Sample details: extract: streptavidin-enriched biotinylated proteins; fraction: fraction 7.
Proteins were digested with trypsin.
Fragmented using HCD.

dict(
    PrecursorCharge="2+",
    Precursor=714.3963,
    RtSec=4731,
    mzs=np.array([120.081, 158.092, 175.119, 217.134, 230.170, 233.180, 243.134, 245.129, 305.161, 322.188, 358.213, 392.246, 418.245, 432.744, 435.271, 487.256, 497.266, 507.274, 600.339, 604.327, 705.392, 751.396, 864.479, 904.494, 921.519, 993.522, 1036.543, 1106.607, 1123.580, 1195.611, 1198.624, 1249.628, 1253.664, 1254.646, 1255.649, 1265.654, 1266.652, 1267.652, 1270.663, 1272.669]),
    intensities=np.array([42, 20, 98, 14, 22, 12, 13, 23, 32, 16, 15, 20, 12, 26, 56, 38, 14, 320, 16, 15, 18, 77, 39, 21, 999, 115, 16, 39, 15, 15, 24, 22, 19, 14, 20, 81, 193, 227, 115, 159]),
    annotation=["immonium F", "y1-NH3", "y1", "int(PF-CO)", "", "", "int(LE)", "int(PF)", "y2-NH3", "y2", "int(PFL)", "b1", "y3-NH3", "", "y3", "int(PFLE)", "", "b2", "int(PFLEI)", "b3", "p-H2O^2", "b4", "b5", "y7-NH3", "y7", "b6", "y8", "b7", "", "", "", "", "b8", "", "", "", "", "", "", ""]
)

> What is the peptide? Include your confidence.
(+304.21)-SDPFLEIFR [99%]